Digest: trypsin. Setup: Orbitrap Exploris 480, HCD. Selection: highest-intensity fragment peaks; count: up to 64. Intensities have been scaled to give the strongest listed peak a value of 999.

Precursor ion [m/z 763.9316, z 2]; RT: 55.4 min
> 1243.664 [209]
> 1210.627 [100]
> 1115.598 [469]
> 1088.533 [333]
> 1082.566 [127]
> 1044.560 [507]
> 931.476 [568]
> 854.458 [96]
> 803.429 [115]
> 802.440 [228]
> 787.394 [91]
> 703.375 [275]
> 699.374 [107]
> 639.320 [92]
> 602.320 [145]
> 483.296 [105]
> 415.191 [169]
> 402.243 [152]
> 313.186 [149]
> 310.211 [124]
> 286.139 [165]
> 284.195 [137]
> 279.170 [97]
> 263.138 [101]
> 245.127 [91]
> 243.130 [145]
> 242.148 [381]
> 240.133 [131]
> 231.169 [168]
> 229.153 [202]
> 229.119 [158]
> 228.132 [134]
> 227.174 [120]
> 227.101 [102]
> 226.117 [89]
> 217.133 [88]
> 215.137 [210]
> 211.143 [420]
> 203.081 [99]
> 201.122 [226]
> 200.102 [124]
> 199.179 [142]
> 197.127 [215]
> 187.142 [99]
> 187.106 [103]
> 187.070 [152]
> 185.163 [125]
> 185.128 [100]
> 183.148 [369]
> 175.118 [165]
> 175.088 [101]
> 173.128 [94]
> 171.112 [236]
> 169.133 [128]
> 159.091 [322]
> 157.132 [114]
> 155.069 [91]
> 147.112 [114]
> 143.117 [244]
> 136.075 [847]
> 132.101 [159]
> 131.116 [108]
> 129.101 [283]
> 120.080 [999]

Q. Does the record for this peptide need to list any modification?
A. Nope.

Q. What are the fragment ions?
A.
y1 +R: 175.12
y4 +GIG: 402.24
y6 +AE: 602.32
y7 +T: 703.38
y8 +V: 802.44
y9 +E: 931.48
y10 +I: 1044.56
y11 +A: 1115.60
y12 +Q: 1243.66
b2 +GI: 171.11
b3 +I: 284.20
a2: 143.12
int. GIG: 228.13
int. IQA: 313.19

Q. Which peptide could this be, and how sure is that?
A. GIIQAIEVTAEGIGR
Est. probability: 0.99